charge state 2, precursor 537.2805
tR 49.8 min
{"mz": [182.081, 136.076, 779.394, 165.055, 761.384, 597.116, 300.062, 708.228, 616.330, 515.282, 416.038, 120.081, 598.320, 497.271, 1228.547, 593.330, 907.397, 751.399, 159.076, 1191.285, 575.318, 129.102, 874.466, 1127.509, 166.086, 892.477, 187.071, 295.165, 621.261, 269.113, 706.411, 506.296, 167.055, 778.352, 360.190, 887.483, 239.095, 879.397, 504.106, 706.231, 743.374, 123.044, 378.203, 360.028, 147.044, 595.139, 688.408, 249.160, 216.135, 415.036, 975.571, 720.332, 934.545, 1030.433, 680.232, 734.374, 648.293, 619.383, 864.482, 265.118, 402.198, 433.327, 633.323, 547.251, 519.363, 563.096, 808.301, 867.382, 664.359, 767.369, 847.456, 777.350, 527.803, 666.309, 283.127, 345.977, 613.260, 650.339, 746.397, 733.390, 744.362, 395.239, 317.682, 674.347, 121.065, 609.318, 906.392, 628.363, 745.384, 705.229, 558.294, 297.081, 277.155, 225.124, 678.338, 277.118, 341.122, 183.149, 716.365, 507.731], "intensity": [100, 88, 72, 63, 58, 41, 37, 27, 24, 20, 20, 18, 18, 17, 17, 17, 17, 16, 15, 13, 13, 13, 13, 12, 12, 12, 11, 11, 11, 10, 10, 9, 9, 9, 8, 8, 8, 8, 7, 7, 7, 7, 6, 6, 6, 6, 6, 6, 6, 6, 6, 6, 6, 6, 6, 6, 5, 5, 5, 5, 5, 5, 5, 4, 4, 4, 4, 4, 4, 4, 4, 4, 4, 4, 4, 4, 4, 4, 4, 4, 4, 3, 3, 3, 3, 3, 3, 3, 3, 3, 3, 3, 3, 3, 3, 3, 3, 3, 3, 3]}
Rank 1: DASKLTYLY
ID confidence: toss-up, 50%
Could also be: DASLKTYLY (long shot, 25%); other (long shot, 25%)
These differ by one swap of neighbours.
Ion assignments (top candidate):
y1 +Y 182.081
y2 +L 295.165
y7 887.483
b2 +DA 187.071
b4 +SK 402.198
b5 +L 515.282
b6 +T 616.330
b7 +Y 779.394
b8 +L 892.477
y2-H2O 277.155
b5-H2O 497.271
b6-H2O 598.320
b7-H2O 761.384
b8-H2O 874.466
a2 159.076
a7 751.399
a8 864.482
int. SK 216.135
int. TY 265.118
int. LTY-H2O 360.190
int. LTY 378.203
int. KLTY 506.296
imm Y 136.076

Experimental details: Taxon: Homo sapiens. Conditions of this sample: strain: C1R.B*35:01; material: B-lymphoblastoid cells; genotype: transfected with HLA-B*35:01; treatment: uninfected; extract: HLA class I peptides immunopurified with W6/32 antibody; fraction: pool 8. Proteolytic digestion was not part of the sample preparation. The experiment used Q Exactive as its mass spectrometer.